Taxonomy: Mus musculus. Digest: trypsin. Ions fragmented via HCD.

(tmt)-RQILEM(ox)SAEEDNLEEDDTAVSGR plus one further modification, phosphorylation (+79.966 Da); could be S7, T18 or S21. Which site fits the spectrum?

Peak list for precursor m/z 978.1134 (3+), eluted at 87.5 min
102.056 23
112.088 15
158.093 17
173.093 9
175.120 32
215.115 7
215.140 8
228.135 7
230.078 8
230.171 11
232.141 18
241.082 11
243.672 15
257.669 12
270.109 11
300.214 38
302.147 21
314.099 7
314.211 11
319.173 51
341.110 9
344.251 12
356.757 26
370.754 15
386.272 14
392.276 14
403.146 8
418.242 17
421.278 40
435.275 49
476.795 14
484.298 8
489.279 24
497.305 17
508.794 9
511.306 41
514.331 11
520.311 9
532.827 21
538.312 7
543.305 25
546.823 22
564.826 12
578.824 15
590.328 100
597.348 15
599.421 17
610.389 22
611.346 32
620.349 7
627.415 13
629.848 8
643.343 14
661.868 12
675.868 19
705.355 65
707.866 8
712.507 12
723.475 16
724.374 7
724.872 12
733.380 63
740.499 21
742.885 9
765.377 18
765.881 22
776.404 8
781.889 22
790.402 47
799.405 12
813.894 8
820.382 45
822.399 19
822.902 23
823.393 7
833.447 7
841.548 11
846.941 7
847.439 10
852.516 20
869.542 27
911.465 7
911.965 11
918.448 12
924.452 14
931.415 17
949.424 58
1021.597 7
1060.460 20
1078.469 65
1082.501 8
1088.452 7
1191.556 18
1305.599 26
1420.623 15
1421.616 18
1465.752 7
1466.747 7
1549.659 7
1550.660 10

The site that agrees with y6 at 590.328, y7 at 705.355 and y10 at 1078.469 is S7 and not T18. A fit to y6 at 590.328, y7 at 705.355 and y10 at 1078.469 is obtained with S7 and not with S21. (tmt)-RQILEM(ox)S(ph)AEEDNLEEDDTAVSGR, modified at S7.

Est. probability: 99%
What each peak is:
175.120: y1
232.141: y2
319.173: y3
418.242: y4
489.279: y5
590.328: y6
705.355: y7
820.382: y8
949.424: y9
1078.469: y10
1191.556: y11
1305.599: y12
1420.623: y13
1549.659: y14
386.272: b1
514.331: b2
257.669: b2++
627.415: b3
314.211: b3++
740.499: b4
370.754: b4++
869.542: b5
435.275: b5++
508.794: b6++
158.093: y1-NH3
215.115: y2-NH3
302.147: y3-NH3
931.415: y9-H2O
1060.460: y10-H2O
497.305: b2-NH3
610.389: b3-NH3
723.475: b4-NH3
852.516: b5-NH3
543.305: b7-H3PO4++
578.824: b8-H3PO4++
643.343: b9-H3PO4++
707.866: b10-H3PO4++
765.377: b11-H3PO4++
822.399: b12-H3PO4++
599.421: a3
712.507: a4
841.548: a5
173.093: int TA
228.135: int NL
230.078: int DN
403.146: int DDTA
102.056: Imm-E
112.088: Imm-R-NH3
230.171: whole tag
765.881: b11-H3PO4++ 13C
822.902: b12-H3PO4++ 13C
1421.616: y13 13C
1550.660: y14 13C